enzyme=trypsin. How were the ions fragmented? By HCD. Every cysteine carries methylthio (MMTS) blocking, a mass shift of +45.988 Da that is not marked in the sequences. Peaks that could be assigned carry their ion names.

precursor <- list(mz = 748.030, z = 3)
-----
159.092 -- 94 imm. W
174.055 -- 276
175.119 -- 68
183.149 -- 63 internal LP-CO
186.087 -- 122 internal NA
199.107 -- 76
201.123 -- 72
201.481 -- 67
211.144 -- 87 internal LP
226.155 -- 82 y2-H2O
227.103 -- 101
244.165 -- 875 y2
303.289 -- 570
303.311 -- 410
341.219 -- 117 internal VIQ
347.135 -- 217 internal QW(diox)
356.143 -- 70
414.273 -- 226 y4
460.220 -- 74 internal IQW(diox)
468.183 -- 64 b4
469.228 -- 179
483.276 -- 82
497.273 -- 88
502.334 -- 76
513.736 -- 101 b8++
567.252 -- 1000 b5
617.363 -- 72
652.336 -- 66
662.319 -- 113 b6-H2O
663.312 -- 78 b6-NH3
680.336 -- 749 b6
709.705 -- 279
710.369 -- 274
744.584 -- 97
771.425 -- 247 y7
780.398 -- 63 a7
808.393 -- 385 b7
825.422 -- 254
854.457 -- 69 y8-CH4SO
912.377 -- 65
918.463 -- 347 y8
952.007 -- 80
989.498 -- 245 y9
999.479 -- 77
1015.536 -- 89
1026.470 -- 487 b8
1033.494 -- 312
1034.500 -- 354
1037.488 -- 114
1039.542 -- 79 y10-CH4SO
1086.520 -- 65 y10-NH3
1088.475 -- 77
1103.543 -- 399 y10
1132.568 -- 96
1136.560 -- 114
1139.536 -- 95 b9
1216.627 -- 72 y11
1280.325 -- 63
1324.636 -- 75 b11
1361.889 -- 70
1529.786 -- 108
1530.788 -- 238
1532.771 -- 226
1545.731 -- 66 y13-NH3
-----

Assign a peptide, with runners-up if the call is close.
HTDNVIQW(diox)LNAM(ox)DEIGLPK
Posterior probability: 90%

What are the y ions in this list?
y2, y4, y7, y8, y9, y10 and y11.

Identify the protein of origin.
Ras GTPase-activating-like protein IQGAP1 (Iqgap1, Q9JKF1), residues 112 to 130 (shared; other genes: 1).

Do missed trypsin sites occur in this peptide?
None were missed.

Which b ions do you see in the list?
b4, b5, b6, b7, b8, b9 and b11.